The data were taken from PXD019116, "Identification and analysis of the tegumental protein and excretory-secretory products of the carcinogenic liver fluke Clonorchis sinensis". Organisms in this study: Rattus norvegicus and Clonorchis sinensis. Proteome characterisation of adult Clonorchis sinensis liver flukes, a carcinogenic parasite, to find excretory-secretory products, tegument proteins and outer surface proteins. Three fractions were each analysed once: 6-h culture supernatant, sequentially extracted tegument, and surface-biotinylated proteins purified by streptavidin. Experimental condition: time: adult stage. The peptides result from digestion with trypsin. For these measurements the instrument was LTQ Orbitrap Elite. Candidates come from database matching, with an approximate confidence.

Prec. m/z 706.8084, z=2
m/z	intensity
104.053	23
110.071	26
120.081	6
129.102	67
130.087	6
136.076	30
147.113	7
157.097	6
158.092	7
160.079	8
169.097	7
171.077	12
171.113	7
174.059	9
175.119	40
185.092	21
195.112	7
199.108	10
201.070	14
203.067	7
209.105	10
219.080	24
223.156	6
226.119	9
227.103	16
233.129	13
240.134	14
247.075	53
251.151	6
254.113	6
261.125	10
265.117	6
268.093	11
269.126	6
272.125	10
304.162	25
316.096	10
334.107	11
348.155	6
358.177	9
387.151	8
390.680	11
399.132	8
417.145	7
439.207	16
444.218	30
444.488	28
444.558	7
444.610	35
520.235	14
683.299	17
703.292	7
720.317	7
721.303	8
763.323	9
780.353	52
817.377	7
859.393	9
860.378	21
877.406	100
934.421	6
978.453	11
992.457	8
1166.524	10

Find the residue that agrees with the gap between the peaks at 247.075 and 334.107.
The observed gap, 87.032, agrees with the residue mass of serine (S), 87.032.

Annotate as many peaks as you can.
[(104.053, "immonium M"), (136.076, "immonium Y"), (158.092, "y1-NH3"), (171.113, "int(TP-CO)"), (175.119, "y1"), (195.112, "int(PP)"), (199.108, "int(TP)"), (203.067, "int(DS)"), (219.080, "a2"), (233.129, "int(PY-CO)"), (247.075, "b2"), (261.125, "int(PY)"), (304.162, "y2"), (316.096, "b3-H2O"), (334.107, "b3"), (348.155, "int(PYS)"), (358.177, "int(PPY)"), (390.680, "y6^2+"), (417.145, "b4-H2O"), (439.207, "y7^2+"), (520.235, "y4"), (683.299, "y5"), (703.292, "int(PPYSEE)"), (763.323, "y6-NH3"), (780.353, "y6"), (859.393, "y7-H2O"), (860.378, "y7-NH3"), (877.406, "y7"), (978.453, "y8"), (1166.524, "y10")]

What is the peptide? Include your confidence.
MDSTTPPYSEER
Match probability: 0.99

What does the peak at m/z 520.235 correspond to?
It is y4 at m/z 520.235: the last 4 residues (SEER), charge 1+.